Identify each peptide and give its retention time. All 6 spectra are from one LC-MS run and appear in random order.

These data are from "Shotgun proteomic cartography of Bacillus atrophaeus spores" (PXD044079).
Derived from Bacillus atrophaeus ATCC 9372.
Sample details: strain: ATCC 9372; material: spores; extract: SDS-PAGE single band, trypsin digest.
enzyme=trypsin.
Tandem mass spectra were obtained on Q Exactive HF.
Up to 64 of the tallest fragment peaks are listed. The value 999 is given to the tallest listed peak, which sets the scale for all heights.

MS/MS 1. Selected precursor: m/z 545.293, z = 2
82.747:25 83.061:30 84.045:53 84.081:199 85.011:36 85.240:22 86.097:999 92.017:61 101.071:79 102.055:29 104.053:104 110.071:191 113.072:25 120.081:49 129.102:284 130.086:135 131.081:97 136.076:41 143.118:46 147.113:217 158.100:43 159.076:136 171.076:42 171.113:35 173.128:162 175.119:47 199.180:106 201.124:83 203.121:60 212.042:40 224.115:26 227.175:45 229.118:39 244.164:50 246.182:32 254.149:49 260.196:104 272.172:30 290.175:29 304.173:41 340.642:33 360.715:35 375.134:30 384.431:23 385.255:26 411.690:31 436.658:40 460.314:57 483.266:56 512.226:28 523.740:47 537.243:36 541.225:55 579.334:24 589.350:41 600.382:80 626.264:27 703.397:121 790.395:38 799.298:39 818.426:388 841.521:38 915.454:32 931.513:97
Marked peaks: y1 at 147.113 | y2 at 260.196 | y4 at 460.314 | y5 at 589.350 | y6 at 703.397 | y7 at 818.426 | y8 at 931.513 | b2 at 159.076 | y1-H2O at 129.102 | y1-NH3 at 130.086 | b3-H2O at 254.149 | a2 at 131.081 | a3 at 244.164 | internal-SI-CO at 173.128 | internal-II-CO at 199.180 | internal-SI at 201.124 | internal-II at 227.175 | internal-ID at 229.118 | Imm-E-H2O at 84.045 | Imm-K-NH3 at 84.081 | Imm-L/I at 86.097 | Imm-E at 102.055
Candidate sequences:
1. ASIDNESIIK: 0.99
RT (min): 56.6

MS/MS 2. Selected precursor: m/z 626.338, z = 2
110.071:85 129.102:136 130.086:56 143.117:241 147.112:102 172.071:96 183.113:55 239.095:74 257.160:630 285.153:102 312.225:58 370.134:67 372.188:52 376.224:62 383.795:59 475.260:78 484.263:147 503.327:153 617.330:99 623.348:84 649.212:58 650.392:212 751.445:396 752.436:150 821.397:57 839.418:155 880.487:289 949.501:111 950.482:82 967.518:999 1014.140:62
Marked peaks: y1 at 147.112 | y4 at 503.327 | y5 at 650.392 | y6 at 751.445 | y6²⁺ at 376.224 | y7 at 880.487 | y8 at 967.518 | y8²⁺ at 484.263 | b3 at 172.071 | b4 at 285.153 | b5 at 372.188 | y1-H2O at 129.102 | y1-NH3 at 130.086 | y8-H2O at 949.501 | y8-NH3 at 950.482 | y8-H2O²⁺ at 475.260 | a4 at 257.160 | parent-H2O²⁺ at 617.330
Candidate sequences:
1. GGGISETFTVRK: 0.99
RT (min): 47.0

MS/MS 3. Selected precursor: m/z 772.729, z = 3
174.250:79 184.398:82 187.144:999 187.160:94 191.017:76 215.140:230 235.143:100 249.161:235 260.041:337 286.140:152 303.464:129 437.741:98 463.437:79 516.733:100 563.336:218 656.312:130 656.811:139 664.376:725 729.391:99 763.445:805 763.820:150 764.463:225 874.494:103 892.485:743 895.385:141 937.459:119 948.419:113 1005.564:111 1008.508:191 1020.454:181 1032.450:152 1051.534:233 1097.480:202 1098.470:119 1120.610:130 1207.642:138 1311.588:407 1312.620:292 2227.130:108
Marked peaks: y4 at 563.336 | y5 at 664.376 | y6 at 763.445 | y7 at 892.485 | y8 at 1005.564 | y9 at 1120.610 | y10 at 1207.642 | y18²⁺ at 1051.534 | b2 at 215.140 | b8 at 937.459 | b9 at 1008.508 | b12 at 1311.588 | b12²⁺ at 656.312 | y7-H2O at 874.494 | y7-H2O²⁺ at 437.741 | a2 at 187.144 | b12²⁺ M+1 at 656.811
Candidate sequences:
1. TINSTKEYATSDIEVTYRPK: 0.99
RT (min): 58.4

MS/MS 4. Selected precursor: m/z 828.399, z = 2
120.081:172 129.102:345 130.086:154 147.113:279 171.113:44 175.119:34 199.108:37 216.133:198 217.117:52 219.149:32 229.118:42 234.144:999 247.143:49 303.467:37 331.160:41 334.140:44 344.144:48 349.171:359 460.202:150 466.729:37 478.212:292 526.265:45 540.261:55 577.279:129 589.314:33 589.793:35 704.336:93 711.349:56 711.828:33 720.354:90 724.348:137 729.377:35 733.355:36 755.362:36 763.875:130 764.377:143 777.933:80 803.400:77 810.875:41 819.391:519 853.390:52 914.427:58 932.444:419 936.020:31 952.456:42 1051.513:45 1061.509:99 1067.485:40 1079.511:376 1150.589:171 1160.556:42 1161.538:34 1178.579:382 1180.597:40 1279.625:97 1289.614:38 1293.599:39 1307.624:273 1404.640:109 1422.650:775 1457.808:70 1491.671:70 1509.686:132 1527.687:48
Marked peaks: y1 at 147.113 | y2 at 234.144 | y3 at 349.171 | y4 at 478.212 | y5 at 577.279 | y6 at 724.348 | y7 at 853.390 | y8 at 952.456 | y9 at 1067.485 | y13²⁺ at 763.875 | b3 at 334.140 | b6 at 704.336 | b7 at 803.400 | b8 at 932.444 | b8²⁺ at 466.729 | b9 at 1079.511 | b9²⁺ at 540.261 | b10 at 1178.579 | b10²⁺ at 589.793 | b11 at 1307.624 | b12 at 1422.650 | b12²⁺ at 711.828 | b13 at 1509.686 | y1-H2O at 129.102 | y1-NH3 at 130.086 | y2-H2O at 216.133 | y2-NH3 at 217.117 | y3-H2O at 331.160 | y4-H2O at 460.202 | y13-NH3²⁺ at 755.362 | b8-H2O at 914.427 | b9-H2O at 1061.509 | b11-H2O at 1289.614 | b12-H2O at 1404.640 | b13-H2O at 1491.671 | a9 at 1051.513 | a10 at 1150.589 | a11 at 1279.625 | parent-H2O²⁺ at 819.391 | internal-FV-CO at 219.149 | internal-VE at 229.118 | internal-FV at 247.143 | internal-DVE at 344.144 | Imm-F at 120.081 | y13²⁺ M+1 at 764.377
Candidate sequences:
1. EGFVRDVEFVEDSK: 0.99
RT (min): 80.7

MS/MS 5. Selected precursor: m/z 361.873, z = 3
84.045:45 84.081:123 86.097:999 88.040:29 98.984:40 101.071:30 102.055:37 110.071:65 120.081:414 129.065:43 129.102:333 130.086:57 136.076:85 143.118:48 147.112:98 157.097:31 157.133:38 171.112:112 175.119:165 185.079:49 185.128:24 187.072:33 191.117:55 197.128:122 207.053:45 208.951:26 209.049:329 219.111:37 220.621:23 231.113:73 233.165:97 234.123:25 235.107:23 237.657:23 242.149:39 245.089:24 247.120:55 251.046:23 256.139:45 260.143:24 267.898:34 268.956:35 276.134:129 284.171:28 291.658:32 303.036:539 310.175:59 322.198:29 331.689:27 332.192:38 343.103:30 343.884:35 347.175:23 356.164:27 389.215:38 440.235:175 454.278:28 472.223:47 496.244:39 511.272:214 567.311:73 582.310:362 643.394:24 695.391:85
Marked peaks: y1 at 175.119 | y4 at 440.235 | y4²⁺ at 220.621 | y5 at 511.272 | y5²⁺ at 256.139 | y6 at 582.310 | y6²⁺ at 291.658 | y7 at 695.391 | b2 at 171.112 | b3 at 242.149 | b4 at 389.215 | a2 at 143.118 | internal-GA-CO at 101.071 | internal-GA at 129.065 | internal-IA-CO at 157.133 | internal-IA at 185.128 | internal-AF-CO at 191.117 | internal-AF at 219.111 | internal-GAF at 276.134 | Imm-L/I at 86.097 | Imm-H at 110.071 | Imm-F at 120.081
Candidate sequences:
1. LGAFIAAGAHR: 0.99
RT (min): 48.3

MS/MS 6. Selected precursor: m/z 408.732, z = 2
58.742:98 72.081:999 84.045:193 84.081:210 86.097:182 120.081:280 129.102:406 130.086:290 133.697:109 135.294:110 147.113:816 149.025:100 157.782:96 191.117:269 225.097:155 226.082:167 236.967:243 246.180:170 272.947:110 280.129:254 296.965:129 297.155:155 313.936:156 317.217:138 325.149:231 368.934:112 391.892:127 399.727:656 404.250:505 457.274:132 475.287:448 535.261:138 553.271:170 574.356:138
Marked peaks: y1 at 147.113 | y2 at 246.180 | y3 at 317.217 | y4 at 404.250 | y5 at 475.287 | y6 at 574.356 | y1-H2O at 129.102 | y1-NH3 at 130.086 | y5-H2O at 457.274 | b2-H2O at 225.097 | b2-NH3 at 226.082 | b3-NH3 at 325.149 | b6-H2O at 553.271 | parent-H2O²⁺ at 399.727 | Imm-V at 72.081 | Imm-Q-NH3 at 84.045 | Imm-K-NH3 at 84.081
Candidate sequences:
1. QNVASAVK: 0.99
RT (min): 19.8